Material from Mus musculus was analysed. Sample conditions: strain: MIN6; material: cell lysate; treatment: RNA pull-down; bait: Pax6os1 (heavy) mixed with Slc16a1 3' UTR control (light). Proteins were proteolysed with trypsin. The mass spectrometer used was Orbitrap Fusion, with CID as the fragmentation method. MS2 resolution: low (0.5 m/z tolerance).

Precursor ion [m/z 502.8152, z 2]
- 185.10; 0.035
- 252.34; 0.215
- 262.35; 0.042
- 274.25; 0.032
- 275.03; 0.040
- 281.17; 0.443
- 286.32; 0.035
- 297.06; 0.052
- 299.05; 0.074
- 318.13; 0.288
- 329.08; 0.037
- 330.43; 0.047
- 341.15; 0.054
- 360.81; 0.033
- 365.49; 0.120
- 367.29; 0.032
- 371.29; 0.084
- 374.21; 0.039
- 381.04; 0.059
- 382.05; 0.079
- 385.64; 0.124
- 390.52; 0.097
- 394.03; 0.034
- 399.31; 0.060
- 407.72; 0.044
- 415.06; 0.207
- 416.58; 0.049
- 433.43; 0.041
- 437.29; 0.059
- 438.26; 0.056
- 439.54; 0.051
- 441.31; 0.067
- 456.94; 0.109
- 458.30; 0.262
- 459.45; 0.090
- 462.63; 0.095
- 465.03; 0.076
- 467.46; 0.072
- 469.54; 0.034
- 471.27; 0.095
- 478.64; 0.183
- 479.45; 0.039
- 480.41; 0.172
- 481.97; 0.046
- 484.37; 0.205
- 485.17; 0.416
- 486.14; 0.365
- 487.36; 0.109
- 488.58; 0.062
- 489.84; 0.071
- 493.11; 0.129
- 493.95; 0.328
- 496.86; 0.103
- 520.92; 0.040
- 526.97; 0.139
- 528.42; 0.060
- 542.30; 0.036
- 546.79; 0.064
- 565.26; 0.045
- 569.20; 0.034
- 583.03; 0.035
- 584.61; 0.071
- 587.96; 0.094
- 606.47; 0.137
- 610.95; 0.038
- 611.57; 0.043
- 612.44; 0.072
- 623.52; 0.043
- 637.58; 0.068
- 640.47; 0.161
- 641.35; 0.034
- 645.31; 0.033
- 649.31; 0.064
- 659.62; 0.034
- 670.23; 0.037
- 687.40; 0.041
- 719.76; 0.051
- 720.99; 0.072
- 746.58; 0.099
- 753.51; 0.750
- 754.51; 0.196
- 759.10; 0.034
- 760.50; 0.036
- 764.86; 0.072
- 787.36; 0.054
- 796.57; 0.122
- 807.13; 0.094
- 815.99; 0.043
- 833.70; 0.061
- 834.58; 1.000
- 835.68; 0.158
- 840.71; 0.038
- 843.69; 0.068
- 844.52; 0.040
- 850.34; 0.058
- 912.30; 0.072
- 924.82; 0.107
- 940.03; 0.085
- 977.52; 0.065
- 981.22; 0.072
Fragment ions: [(834.58, "y7"), (753.51, "b7"), (493.95, "precursor-H2O²⁺"), (252.34, "y2"), (754.51, "b7 M+1"), (478.64, "y4"), (640.47, "b6"), (835.68, "y7 M+1"), (606.47, "y5"), (365.49, "y3"), (399.31, "b4"), (479.45, "y4 M+1"), (286.32, "b3"), (641.35, "b6 M+1")]
Leading candidate: AVDLQILPK[Label:13C(6)15N(2)]
Confidence: 99%
Modifications: a heavy SILAC label on K9; Chemical formula: C40[13C]6H81N9[15N]2O13; Monoisotopic mass: 1003.6157 Da; Mass error: +0.1 ppm; Explained intensity: 32%; Bond coverage: 6 of 8; From protein: Large ribosomal subunit protein eL6 (Rpl6, P47911); Location: 260-268; Observed mass: 1003.616 Da; Residues whose order the peaks leave open: A1-V2, P8-K9